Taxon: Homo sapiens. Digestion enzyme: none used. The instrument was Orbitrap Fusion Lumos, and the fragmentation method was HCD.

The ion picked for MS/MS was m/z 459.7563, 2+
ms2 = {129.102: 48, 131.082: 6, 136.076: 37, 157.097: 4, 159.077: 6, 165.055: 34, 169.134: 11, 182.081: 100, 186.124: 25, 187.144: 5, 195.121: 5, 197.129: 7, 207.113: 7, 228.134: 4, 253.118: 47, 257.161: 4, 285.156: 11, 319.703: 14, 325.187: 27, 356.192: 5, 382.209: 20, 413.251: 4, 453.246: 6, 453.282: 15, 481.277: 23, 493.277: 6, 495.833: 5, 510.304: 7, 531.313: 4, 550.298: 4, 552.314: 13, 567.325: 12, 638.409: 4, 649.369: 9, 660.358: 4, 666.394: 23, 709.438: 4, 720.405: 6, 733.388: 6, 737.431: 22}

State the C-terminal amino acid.
Tyrosine, i.e. Y.

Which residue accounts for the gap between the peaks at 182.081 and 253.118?
They sit 71.037 apart, and that matches alanine (A) (residue mass 71.037).

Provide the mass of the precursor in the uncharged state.
By the relation M = (m/z − 1.00728) × 2, M is 917.498 Da.

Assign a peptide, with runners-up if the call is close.
GKPVQGVAY, 0.99

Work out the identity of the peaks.
y(1) at 182.081, y(2) at 253.118, y(7) at 733.388, b(2) at 186.124, b(5) at 510.304, b(6) at 567.325, b(7) at 666.394, b(8) at 737.431, b(5)-NH3 at 493.277, b(6)-NH3 at 550.298, b(7)-NH3 at 649.369, b(7)-NH3++ at 325.187, b(8)-NH3 at 720.405, a(8) at 709.438, GV-CO internal at 129.102, GV internal at 157.097, PV-CO internal at 169.134, PV internal at 197.129, VQ internal at 228.134, VQG internal at 285.156, QGVA internal at 356.192, PVQG internal at 382.209, KPVQ internal at 453.282, PVQGV internal at 481.277, PVQGVA internal at 552.314, Imm-Y at 136.076

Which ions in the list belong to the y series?
y1, y2 and y7.

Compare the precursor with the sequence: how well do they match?
By calculation the m/z is 459.7558, which means an error of +1.1 ppm.

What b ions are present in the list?
b2, b5, b6, b7 and b8.

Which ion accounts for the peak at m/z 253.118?
The ion y(2) gives the peak at m/z 253.118; it corresponds to the last 2 residues (AY), charge 1+.